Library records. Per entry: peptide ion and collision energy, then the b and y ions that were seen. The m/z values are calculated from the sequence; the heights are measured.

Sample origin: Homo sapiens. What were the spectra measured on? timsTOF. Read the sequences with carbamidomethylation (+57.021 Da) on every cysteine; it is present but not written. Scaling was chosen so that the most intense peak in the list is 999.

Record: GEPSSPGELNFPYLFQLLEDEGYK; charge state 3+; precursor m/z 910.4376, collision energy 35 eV
367.198	345	y3
371.156	503	b4
458.188	999	b5
547.772	870	y9^2
555.241	402	b6
611.267	345	y5
612.262	388	b7
621.306	690	y10^2
740.310	467	y6
741.305	884	b8
807.906	762	y13^2
853.394	446	y7
854.389	582	b9
881.440	582	y14^2
938.462	603	y15^2
966.478	381	y8
968.432	388	b10
1094.536	618	y9
1115.500	402	b11
1136.562	754	y19^2
1241.605	453	y10
1354.689	359	y11
1488.701	252	b14
1635.769	302	b15

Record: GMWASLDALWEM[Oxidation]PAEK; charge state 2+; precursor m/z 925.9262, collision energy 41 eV
375.149	405	b3
444.245	466	y4
446.186	331	b4
533.218	354	b5
591.281	338	y5
646.302	415	b6
720.323	233	y6
761.329	182	b7
832.366	125	b8
906.403	999	y7
945.450	378	b9
1019.487	601	y8
1090.524	253	y9
1131.529	209	b10
1205.551	361	y10
1260.572	267	b11
1318.635	243	y11
1407.607	253	b12
1476.704	192	y13

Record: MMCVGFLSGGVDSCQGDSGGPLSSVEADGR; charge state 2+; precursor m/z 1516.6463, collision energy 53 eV
418.204	999	y4
733.348	681	y7
820.380	942	y8
839.361	818	b7
926.393	307	b8
1040.436	772	b10

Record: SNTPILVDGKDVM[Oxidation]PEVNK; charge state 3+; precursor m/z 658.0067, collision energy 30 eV
261.156	389	y2
303.130	743	b3
360.224	413	y3
400.183	546	b4
566.787	517	y10^2
586.320	162	y5
624.300	384	y11^2
626.351	162	b6
673.835	596	y12^2
725.419	236	b7
730.377	625	y13^2
786.919	999	y14^2
835.445	335	y15^2
885.969	340	y16^2
947.450	177	y8
1132.567	182	y10

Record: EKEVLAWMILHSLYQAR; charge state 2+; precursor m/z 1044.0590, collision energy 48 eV
387.187	999	b3
537.278	588	y4
599.340	523	b5
650.362	411	y5
856.456	411	b7
874.453	504	y7
987.537	672	y8
1100.581	532	b9
1100.621	411	y9
1231.662	579	y10
1488.778	411	y12
1601.862	280	y13

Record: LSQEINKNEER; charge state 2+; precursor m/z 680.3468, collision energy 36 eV
304.162	999	y2
329.182	319	b3
433.204	312	y3
458.225	359	b4
547.247	335	y4
571.309	249	b5
675.342	209	y5
685.352	256	b6
789.385	618	y6
902.469	584	y7
1031.512	541	y8
1056.532	199	b9
1159.570	146	y9
1185.575	113	b10
1246.602	143	y10

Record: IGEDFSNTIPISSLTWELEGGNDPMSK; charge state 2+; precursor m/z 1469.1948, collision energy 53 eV
462.238	848	y4
577.265	424	y5
649.283	522	b6
748.329	999	y7
805.351	333	y8
934.393	900	y9
977.457	469	b9
1047.478	379	y10
1176.520	726	y11
1187.594	492	b11

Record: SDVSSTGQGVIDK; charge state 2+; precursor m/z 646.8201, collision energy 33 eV
476.199	363	b5
531.314	575	y5
659.372	841	y6
716.394	637	y7
817.441	370	y8
904.473	513	y9
991.505	766	y10
1090.574	240	y11
1146.527	999	b12

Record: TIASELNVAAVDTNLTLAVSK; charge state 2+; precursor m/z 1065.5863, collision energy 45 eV
502.251	365	b5
615.335	539	b6
618.382	313	y6
731.466	382	y7
828.446	999	b8
899.483	417	b9
1061.584	643	y10
1069.589	469	b11
1160.652	400	y11
1302.726	634	y13
1401.795	452	y14
1515.838	321	y15

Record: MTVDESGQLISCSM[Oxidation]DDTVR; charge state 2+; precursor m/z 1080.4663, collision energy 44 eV
274.187	632	y2
447.191	958	b4
576.233	632	b5
663.265	662	b6
752.324	632	y6
839.356	754	y7
848.345	571	b8
961.430	489	b9
999.387	846	y8
1074.514	999	b10
1086.419	500	y9
1199.503	500	y10
1312.587	520	y11
1440.646	601	y12
1584.699	703	y14

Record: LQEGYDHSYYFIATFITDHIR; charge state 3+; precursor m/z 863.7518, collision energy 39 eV
242.150	76	b2
288.203	78	y2
321.172	153	y5^2
371.193	220	b3
377.714	145	y6^2
422.185	134	b7^2
425.262	277	y3
428.214	250	b4
451.248	99	y7^2
501.772	472	y8^2
537.291	420	y9^2
540.289	184	y4
547.233	119	b9^2
591.277	122	b5
593.833	419	y10^2
628.765	178	b10^2
641.337	842	y5
667.367	208	y11^2
702.299	339	b11^2
706.304	78	b6
748.898	104	y12^2
754.421	999	y6
758.841	392	b12^2
794.359	234	b13^2
843.363	66	b7
844.883	122	b14^2
873.946	97	y14^2
901.489	331	y7
918.417	103	b15^2
930.395	122	b8
942.476	97	y15^2
999.989	173	y16^2
1002.537	335	y8
1025.483	84	b17^2
1073.574	677	y9
1081.521	143	y17^2
1093.458	64	b9
1110.031	119	y18^2
1151.526	93	b19^2
1174.553	246	y19^2
1186.658	123	y10
1208.068	127	b20^2
1238.582	138	y20^2
1256.522	78	b10
1333.726	36	y11
1403.590	89	b11
1516.674	69	b12
1587.711	62	b13
1688.759	57	b14

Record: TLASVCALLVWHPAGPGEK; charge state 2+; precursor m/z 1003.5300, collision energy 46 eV
286.176	494	b3
333.177	523	y3
472.277	290	b5
487.251	244	y5
558.288	279	y6
632.307	302	b6
655.341	401	y7
703.344	999	b7
792.400	389	y8
816.428	290	b8
929.512	349	b9
978.479	831	y9
1028.581	267	b10
1077.548	395	y10
1190.632	320	y11
1214.660	267	b11
1303.716	343	y12
1374.753	349	y13